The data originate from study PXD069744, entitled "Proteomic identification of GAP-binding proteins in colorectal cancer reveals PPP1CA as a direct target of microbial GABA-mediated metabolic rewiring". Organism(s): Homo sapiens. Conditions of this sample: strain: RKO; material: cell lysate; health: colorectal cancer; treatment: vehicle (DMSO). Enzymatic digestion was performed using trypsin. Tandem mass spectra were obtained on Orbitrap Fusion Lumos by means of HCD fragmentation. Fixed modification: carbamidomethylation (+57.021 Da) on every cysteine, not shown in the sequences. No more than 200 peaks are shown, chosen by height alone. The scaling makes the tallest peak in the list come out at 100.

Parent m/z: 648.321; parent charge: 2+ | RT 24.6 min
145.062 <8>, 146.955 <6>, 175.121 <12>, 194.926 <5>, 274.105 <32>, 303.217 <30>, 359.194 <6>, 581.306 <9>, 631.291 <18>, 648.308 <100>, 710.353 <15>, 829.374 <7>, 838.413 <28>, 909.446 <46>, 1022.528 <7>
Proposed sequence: SGELAQEYDKR
Probability correct: 99%
Not ruled out: none close
Modifications: none
Molecular formula: C54H86N16O21
Theoretical neutral mass: 1294.6153 Da
Bonds covered: 8 of 10
Stretches of unproven order: S1-G2, Y8-D9
Explained peaks: 145.06 b2, 175.12 y1, 274.11 b3, 303.22 y2, 581.31 y4, 710.35 y5, 838.41 y6, 909.45 y7, 1022.53 y8